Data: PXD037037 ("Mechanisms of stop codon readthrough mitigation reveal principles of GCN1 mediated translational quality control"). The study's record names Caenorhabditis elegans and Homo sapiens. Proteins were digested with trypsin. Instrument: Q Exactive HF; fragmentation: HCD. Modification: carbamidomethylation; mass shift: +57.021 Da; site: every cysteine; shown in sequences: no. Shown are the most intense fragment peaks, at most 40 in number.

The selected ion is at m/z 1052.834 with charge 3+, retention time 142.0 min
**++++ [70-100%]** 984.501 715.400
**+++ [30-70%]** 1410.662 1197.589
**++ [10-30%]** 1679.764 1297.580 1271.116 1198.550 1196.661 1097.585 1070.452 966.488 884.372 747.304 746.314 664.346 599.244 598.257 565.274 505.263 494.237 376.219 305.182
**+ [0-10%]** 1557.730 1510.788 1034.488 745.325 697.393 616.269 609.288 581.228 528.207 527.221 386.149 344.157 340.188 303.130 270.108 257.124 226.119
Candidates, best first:
1. SNTGGQAFPQCVFDHWQVLPGDPLEAGTK | probable, 90%
Monoisotopic mass: 3155.4771 Da; Share of listed intensity explained: 71%; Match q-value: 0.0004; Organism: Caenorhabditis elegans; Order not fixed by the main ion series: S1-T3, G4-A7, P9-H15, W16-Q17, P20-D22, P23-L24, G27-K29
Peak labels: internal PQ = 226.119; internal GQA = 257.124; internal PGD = 270.108; b3 = 303.130; y3 = 305.182; internal PLE = 340.188; internal TGGQ = 344.157; y4 = 376.219; internal PQC = 386.149; y5 = 505.263; b6-H2O = 527.221; b6-NH3 = 528.207; b7-H2O = 598.257; b7-NH3 = 599.244; internal PGDPLE = 609.288; b7 = 616.269; y7-H2O = 697.393; y7 = 715.400; b8-H2O = 745.325; b8-NH3 = 746.314; y10-H2O = 966.488; y10 = 984.501; y11 = 1097.585; y12 = 1196.661; y21++ = 1197.589; y22++ = 1271.116; y14 = 1510.788